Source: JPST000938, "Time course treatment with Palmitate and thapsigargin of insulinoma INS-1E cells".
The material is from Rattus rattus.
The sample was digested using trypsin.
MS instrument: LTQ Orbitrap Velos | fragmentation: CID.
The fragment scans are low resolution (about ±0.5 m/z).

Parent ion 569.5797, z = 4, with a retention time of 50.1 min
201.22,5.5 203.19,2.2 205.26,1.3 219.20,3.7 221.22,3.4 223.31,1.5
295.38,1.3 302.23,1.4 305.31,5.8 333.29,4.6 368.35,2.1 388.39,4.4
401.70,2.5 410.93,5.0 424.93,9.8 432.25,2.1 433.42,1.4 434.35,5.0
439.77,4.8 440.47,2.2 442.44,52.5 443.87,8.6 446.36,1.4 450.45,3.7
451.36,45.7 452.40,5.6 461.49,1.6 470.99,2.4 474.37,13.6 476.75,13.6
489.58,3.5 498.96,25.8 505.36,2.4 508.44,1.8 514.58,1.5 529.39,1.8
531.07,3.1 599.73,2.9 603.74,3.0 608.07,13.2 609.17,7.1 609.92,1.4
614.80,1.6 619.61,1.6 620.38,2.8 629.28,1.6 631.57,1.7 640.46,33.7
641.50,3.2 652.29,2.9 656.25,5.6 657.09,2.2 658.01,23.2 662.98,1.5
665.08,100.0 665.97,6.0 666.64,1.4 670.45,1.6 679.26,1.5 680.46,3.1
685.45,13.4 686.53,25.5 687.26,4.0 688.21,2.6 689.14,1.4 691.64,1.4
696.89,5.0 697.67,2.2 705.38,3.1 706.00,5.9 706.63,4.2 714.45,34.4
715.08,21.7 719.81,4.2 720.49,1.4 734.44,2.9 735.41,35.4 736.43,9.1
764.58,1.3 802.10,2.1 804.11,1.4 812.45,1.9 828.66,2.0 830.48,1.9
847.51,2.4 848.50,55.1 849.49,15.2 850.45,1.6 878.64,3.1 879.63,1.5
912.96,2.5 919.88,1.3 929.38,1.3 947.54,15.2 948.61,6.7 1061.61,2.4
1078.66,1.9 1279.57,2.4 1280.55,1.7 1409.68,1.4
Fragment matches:
mz,ion
451.36,y1
442.44,y2++
498.96,y3++
608.07,y4++
665.08,y5++
443.87,y5+++
714.45,y6++
476.75,y6+++
828.66,y8++
505.36,b2
620.38,b3
735.41,b4
848.50,b5
424.93,b5++
947.54,b6
474.37,b6++
1061.61,b7
1279.57,b8
640.46,b8++
696.89,b9++
452.40,y1 iso1
736.43,b4 iso1
849.49,b5 iso1
948.61,b6 iso1
1280.55,b8 iso1
Interpretation: (itraq8)-EADDIVNW(diox)LK(itraq8)K(itraq8), highly likely, 90%
Modified residues: an iTRAQ 8-plex tag on the N-terminus, dioxidation on W8, an iTRAQ 8-plex tag on K10 and an iTRAQ 8-plex tag on K11; Elemental formula: C81[13C]21H167N24[15N]3O30; Calculated mass: 2274.2988 Da; Share of listed intensity explained: 65%; Precursor neutral mass: 2274.290 Da